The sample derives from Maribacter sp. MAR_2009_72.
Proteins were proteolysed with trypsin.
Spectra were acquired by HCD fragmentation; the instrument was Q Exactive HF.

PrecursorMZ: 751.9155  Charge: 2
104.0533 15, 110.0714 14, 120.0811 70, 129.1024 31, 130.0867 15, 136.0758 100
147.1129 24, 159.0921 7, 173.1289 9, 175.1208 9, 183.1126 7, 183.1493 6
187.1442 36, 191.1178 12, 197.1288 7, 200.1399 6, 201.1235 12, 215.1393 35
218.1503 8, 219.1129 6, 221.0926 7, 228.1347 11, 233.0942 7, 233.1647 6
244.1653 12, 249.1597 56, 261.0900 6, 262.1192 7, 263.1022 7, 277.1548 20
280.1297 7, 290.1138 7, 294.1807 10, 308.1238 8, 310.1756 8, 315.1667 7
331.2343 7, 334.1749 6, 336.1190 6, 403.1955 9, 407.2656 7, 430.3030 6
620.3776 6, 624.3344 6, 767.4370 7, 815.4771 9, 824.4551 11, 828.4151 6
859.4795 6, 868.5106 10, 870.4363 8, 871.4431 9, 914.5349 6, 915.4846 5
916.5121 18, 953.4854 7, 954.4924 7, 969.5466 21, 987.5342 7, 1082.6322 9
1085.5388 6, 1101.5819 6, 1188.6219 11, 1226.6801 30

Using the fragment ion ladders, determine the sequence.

The precursor at m/z 751.9155, charge 2+, has a neutral mass of 1501.816 Da.

y-ion series, C-terminus onward, starting at 19.018 (water plus a proton):
y1 147.1129: +128.0951 = K
y2 294.1807: +147.0678 = F
y3 407.2656: +113.0849 = L/I
y5 620.3776: +213.1120 = a gap that may be G + R, or N + V (this step gives no order)
y6 767.4370: +147.0594 = F
y8 969.5466: +202.1096 = tentatively T + T
y9 1082.6322: +113.0856 = L/I
y11 1226.6801: +144.0479 = a gap that may be G + S (this step gives no order)
The whole peptide (MH+) lies 276.14 above the last y ion, matching a gap that may be L/I + Y (this step gives no order)

b ions in order from the N-terminus, measured from a proton (1.007):
b2 277.1548: +276.1475 = a gap that may be L/I + Y (this step gives no order)
b3 334.1749: +57.0201 = G

Between the cleavages of b 334.1749 and y 1082.6322, by the precursor mass: 87.02 = S

That gives [276.1475]GSL[202.1096]F[213.1120]LFK; these steps do not settle the rest. L is written for L/I.

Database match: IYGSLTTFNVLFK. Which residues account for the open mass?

276.1475: IY, 276.147 by calculation
202.1096: TT, 202.095 by calculation
213.1120: NV, 213.111 by calculation
Calculated mass 1501.818 Da; observed 1501.816 Da.

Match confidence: 0.99
Explained peaks:
imm(Y): 136.0758
imm(F): 120.0811
a2: 249.1597
int(LT-CO): 187.1442
int(LT): 215.1393
y1-H2O: 129.1024
y11: 1226.6801
y1: 147.1129
y8: 969.5466
b2: 277.1548
y1-NH3: 130.0867
int(SL): 201.1235
y2: 294.1807
y9: 1082.6322
int(SL-CO): 173.1289
b4-H2O: 403.1955
int(YGS): 308.1238
int(FN): 262.1192
int(LT-H2O): 197.1288
y3: 407.2656
int(SL-H2O): 183.1126
int(YG): 221.0926
y6: 767.4370
int(YGS-H2O): 290.1138
b3: 334.1749
y5: 620.3776